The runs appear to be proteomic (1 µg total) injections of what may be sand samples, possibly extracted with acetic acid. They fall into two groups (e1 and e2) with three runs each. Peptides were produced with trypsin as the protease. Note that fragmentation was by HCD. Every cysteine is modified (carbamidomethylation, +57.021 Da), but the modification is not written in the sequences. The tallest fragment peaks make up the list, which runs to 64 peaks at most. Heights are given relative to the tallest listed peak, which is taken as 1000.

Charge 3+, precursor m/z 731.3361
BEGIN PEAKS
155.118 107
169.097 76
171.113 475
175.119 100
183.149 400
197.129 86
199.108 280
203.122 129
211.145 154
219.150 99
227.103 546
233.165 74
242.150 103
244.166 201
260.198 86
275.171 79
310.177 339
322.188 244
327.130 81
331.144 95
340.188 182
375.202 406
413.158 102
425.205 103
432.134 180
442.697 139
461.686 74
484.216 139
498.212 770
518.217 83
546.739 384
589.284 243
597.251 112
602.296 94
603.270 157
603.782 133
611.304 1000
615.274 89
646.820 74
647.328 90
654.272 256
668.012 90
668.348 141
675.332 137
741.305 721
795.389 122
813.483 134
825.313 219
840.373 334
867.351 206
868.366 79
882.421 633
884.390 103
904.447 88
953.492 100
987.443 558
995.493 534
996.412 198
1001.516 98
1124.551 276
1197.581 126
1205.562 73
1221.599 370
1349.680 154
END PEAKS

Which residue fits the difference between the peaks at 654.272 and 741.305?
The spacing comes out at 87.033. That corresponds to serine (S), residue mass 87.032.

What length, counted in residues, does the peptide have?
It has 19 residues.

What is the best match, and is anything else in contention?
GICFHHDQPIFVSGGDDYK, probability 99%

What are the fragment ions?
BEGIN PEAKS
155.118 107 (?)
169.097 76 (?)
171.113 475 (b(2))
175.119 100 (?)
183.149 400 (?)
197.129 86 (?)
199.108 280 (?)
203.122 129 (?)
211.145 154 (?)
219.150 99 (?)
227.103 546 (?)
233.165 74 (?)
242.150 103 (?)
244.166 201 (?)
260.198 86 (?)
275.171 79 (?)
310.177 339 (y(2))
322.188 244 (?)
327.130 81 (?)
331.144 95 (b(3))
340.188 182 (?)
375.202 406 (?)
413.158 102 (?)
425.205 103 (y(3))
432.134 180 (?)
442.697 139 (?)
461.686 74 (?)
484.216 139 (?)
498.212 770 (b(8)^2)
518.217 83 (?)
546.739 384 (b(9)^2)
589.284 243 (?)
597.251 112 (y(5))
602.296 94 (?)
603.270 157 (?)
603.782 133 (?)
611.304 1000 (?)
615.274 89 (b(5))
646.820 74 (?)
647.328 90 (?)
654.272 256 (y(6))
668.012 90 (?)
668.348 141 (?)
675.332 137 (?)
741.305 721 (y(7))
795.389 122 (?)
813.483 134 (?)
825.313 219 (?)
840.373 334 (y(8))
867.351 206 (b(7))
868.366 79 (?)
882.421 633 (?)
884.390 103 (b(16)^2)
904.447 88 (?)
953.492 100 (?)
987.443 558 (y(9))
995.493 534 (?)
996.412 198 (?)
1001.516 98 (?)
1124.551 276 (?)
1197.581 126 (y(11))
1205.562 73 (b(10))
1221.599 370 (?)
1349.680 154 (?)
END PEAKS